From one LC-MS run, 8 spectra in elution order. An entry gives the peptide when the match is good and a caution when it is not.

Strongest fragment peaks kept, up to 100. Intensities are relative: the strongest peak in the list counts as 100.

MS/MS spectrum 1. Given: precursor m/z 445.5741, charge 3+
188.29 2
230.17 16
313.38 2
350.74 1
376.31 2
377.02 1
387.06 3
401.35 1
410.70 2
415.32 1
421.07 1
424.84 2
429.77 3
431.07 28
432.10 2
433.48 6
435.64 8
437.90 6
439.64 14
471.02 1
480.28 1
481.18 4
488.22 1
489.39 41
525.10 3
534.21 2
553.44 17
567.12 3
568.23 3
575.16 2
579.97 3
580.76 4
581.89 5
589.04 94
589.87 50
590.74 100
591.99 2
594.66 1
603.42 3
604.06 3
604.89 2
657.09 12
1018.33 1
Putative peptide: unassigned
Precursor neutral mass: 1333.700 Da

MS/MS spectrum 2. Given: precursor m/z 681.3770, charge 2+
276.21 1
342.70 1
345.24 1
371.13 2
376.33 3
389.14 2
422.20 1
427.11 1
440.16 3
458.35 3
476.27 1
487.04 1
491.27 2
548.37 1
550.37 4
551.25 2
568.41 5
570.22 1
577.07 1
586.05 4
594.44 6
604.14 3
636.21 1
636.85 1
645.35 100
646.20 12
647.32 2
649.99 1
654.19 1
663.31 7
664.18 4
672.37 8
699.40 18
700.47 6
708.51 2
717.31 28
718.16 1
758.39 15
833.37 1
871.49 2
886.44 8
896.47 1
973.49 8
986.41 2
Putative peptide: no peptide assigned
Precursor neutral mass: 1360.739 Da

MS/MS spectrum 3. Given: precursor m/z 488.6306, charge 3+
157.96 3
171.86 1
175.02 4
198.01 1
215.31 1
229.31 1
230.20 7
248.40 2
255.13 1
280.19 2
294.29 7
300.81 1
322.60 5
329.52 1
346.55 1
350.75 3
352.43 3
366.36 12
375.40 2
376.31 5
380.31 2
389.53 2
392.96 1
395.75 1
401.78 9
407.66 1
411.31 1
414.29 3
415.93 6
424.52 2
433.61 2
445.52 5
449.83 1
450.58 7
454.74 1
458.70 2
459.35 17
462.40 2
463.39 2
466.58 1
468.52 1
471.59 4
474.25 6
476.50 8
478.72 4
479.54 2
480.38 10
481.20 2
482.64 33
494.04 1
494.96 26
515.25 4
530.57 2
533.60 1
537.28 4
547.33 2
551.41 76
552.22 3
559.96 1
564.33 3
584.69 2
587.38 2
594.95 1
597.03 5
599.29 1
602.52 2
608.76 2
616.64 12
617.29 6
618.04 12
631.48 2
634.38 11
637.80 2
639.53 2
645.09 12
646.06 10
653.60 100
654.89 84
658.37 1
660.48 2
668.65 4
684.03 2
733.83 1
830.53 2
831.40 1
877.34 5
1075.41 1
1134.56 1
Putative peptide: [+229.1629]-K[+229.1629]GSVSALMGR
Certainty: 0.99
Next best: nothing close
Precursor error: +0.3 ppm
Protein's organism: Mus musculus
Precursor neutral mass: 1462.870 Da
Interpreted peaks: {"y(1)": 175.02, "y(4)": 476.50, "y(5)": 547.33, "y(6)": 634.38, "y(9)": 877.34, "b(1)++": 294.29, "b(3)++": 366.36, "b(4)++": 415.93, "b(6)++": 494.96, "b(7)++": 551.41, "y(8)-H2O++": 401.78, "b(5)++ or y(4)-NH3": 459.35, "a(2) or b(8)++": 616.64, "parent-H2O+++": 482.64}

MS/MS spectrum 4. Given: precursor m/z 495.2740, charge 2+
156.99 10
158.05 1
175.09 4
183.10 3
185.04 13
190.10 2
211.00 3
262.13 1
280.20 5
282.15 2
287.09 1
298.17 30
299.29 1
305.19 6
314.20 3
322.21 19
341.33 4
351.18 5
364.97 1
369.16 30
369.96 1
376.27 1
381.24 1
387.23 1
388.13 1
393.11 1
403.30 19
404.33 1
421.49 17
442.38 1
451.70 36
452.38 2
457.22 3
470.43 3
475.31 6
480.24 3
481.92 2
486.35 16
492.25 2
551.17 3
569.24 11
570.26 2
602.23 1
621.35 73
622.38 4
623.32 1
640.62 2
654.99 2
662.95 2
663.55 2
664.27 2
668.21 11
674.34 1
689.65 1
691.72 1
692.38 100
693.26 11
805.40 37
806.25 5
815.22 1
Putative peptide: unknown
Precursor neutral mass: 988.533 Da

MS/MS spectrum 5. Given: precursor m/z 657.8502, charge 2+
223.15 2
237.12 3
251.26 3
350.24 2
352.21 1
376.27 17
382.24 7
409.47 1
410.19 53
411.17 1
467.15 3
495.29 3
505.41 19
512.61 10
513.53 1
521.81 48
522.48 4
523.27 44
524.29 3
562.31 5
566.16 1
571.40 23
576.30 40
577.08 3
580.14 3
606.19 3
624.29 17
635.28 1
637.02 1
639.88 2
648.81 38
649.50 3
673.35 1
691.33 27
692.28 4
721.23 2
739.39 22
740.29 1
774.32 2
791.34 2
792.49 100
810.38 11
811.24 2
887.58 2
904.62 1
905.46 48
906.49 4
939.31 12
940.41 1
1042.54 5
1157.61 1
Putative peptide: [+42.0106]-MVHLTDAEK[+229.1629]
Certainty: 0.99
Next best: nothing close
Precursor error: +0.5 ppm
Precursor neutral mass: 1313.686 Da
Interpreted peaks: {"y(1)": 376.27, "y(2)": 505.41, "y(3)": 576.30, "y(4)": 691.33, "y(5)": 792.49, "y(6)": 905.46, "y(7)": 1042.54, "y(7)++": 521.81, "y(8)++": 571.40, "b(3)": 410.19, "b(4)": 523.27, "b(5)": 624.29, "b(6)": 739.39, "b(7)": 810.38, "b(8)": 939.31, "y(4)-H2O": 673.35, "y(5)-H2O": 774.32, "y(6)-H2O": 887.58, "y(8)-H2O++": 562.31, "b(5)-H2O": 606.19, "b(6)-H2O": 721.23, "a(3)": 382.24, "a(4)": 495.29, "parent-H2O++": 648.81, "b(3) iso1": 411.17, "b(4) iso1": 524.29, "y(4) iso1": 692.28, "b(6) iso1": 740.29, "b(7) iso1": 811.24, "y(6) iso1": 906.49, "b(8) iso1": 940.41}

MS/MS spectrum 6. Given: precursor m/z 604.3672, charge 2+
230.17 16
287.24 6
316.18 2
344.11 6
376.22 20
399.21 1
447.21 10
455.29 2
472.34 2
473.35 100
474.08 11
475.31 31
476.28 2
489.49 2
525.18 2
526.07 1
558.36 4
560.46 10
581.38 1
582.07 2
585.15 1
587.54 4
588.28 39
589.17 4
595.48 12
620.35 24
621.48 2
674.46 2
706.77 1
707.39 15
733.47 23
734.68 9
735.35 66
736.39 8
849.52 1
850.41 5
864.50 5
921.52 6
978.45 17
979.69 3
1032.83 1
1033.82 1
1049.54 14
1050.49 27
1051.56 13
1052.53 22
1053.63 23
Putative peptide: [+229.1629]-GGMLFPK[+229.1629]
Certainty: 0.99
Next best: nothing close
Precursor error: -0.2 ppm
Protein's organism: Mus musculus
Precursor neutral mass: 1206.720 Da
Interpreted peaks: {"y(1)": 376.22, "y(2)": 473.35, "y(3)": 620.35, "y(4)": 733.47, "y(5)": 864.50, "y(6)": 921.52, "b(1)": 287.24, "b(2)": 344.11, "b(3)": 475.31, "b(4)": 588.28, "b(5)": 735.35, "y(2)-H2O": 455.29, "a(2)": 316.18, "a(3)": 447.21, "a(5)": 707.39, "parent-H2O++": 595.48, "b(3) iso1": 476.28, "b(4) iso1": 589.17, "y(3) iso1": 621.48, "b(5) iso1": 736.39}

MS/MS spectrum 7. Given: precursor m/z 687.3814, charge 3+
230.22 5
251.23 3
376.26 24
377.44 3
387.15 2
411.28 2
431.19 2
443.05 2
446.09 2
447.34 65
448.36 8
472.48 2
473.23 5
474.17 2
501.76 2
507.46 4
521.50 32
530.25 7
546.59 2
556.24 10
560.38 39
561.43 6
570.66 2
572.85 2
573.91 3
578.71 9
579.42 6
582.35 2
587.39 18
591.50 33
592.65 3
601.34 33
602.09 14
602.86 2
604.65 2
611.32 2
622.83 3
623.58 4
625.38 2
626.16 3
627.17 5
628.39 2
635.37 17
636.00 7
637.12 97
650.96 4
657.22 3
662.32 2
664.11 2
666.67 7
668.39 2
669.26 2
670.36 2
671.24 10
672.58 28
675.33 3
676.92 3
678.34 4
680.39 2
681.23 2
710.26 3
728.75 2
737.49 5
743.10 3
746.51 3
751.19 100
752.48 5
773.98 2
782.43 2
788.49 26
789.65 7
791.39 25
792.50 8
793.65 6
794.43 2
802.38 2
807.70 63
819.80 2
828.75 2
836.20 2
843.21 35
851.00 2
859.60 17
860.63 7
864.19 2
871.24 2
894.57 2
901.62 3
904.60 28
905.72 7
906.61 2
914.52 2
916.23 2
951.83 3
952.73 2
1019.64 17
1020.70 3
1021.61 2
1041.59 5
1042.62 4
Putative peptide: [+229.1629]-MITSEIHC[+57.0215]AVEIAK[+229.1629]
Certainty: 0.99
Next best: nothing close
Precursor error: +0.6 ppm
Precursor neutral mass: 2059.122 Da
Interpreted peaks: {"y(1)": 376.26, "y(2)": 447.34, "y(3)": 560.38, "y(5)": 788.49, "y(6)": 859.60, "y(7)": 1019.64, "y(8)++": 578.71, "y(9)++": 635.37, "b(4)": 662.32, "b(5)": 791.39, "b(6)": 904.60, "b(7)": 1041.59, "b(7)++": 521.50, "b(8)++": 601.34, "b(9)++": 637.12, "b(11)++": 751.19, "b(12)++": 807.70, "b(13)++": 843.21, "y(1) iso1": 377.44, "y(2) iso1": 448.36, "y(3) iso1": 561.43, "y(5) iso1": 789.65, "b(5) iso1": 792.50, "y(6) iso1": 860.63, "b(6) iso1": 905.72, "y(7) iso1": 1020.70, "b(7) iso1": 1042.62}

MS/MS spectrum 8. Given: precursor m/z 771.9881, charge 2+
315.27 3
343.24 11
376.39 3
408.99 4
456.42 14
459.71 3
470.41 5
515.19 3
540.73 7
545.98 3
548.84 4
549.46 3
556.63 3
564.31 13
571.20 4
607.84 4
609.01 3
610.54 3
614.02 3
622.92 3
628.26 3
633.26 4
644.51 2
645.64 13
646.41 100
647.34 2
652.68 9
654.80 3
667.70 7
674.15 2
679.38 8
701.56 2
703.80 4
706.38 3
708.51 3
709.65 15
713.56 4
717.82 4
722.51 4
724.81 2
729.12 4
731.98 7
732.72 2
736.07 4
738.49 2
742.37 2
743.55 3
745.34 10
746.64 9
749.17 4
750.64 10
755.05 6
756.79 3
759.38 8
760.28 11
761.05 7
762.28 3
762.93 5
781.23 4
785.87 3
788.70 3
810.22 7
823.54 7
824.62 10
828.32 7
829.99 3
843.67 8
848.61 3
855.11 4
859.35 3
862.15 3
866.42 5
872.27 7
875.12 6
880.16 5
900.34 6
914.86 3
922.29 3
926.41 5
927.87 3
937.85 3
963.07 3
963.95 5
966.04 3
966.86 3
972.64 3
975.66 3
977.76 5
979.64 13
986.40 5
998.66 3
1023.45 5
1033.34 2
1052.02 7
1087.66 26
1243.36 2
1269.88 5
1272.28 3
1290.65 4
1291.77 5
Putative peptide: no confident match
Precursor neutral mass: 1541.962 Da

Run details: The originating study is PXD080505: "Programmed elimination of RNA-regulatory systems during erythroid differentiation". The study covers Homo sapiens and Mus musculus. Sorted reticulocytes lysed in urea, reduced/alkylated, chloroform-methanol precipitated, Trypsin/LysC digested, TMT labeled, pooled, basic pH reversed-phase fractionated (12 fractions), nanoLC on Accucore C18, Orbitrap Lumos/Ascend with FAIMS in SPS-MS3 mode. Sample conditions: material: sorted blood reticulocytes; method: TMT multiplexed, SPS-MS3 with FAIMS; fraction: BPRP fraction 08. Digestion protease: trypsin. Fragment ions were generated by CID. Fragments were measured at unit resolution, so match them within 0.5 m/z.